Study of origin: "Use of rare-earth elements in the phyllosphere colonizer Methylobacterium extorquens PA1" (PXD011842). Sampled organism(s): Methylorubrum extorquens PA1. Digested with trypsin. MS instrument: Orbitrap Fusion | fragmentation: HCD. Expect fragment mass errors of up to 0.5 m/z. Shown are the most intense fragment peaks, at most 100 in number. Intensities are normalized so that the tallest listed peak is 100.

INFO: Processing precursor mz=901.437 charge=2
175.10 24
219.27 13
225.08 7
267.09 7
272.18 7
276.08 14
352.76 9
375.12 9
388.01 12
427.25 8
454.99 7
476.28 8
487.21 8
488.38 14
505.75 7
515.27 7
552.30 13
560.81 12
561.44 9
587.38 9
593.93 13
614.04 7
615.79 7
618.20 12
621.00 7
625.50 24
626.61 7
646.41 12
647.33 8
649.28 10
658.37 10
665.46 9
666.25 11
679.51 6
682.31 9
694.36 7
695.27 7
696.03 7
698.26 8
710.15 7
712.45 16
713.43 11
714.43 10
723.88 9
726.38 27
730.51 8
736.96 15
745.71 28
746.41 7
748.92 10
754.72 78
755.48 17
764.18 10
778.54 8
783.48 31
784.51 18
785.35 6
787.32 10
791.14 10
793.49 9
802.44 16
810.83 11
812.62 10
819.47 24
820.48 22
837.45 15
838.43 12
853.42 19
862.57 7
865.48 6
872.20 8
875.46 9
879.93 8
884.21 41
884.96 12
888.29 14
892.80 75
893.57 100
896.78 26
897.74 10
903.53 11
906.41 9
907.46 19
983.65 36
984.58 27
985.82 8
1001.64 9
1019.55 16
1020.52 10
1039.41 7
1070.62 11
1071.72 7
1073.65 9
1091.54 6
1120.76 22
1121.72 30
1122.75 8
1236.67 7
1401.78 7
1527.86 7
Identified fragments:
  175.10 y1 +R
  276.08 y2 +T
  375.12 y3 +V
  488.38 y4 +L
  625.50 y5 +H
  712.45 y6 +S
  783.48 y7 +A
  896.78 y8 +I
  983.65 y9 +S
  1120.76 y10 +H
  754.72 y14(2+)
  682.31 b6
  819.47 b7 +H
  906.41 b8 +S
  1019.55 b9 +I
  694.36 y6-H2O
  665.46 b6-NH3
  802.44 b7-NH3
  888.29 b8-H2O
  1001.64 b9-H2O
  267.09 a2
  892.80 p-H2O(2+)
  626.61 y5+i
  784.51 y7+i
  897.74 y8+i
  984.58 y9+i
  1020.52 b9+i
Rank 1: YMGTNDHSIASHLVTR [99%]
Chemical formula: C76H120N24O25S
Calculated monoisotopic mass: 1800.8577 Da
Intensity explained: 39%
Backbone bonds with an ion: 11 of 15
Observed mass: 1800.859 Da
Stretches of unproven order: Y1-M2, G3-D6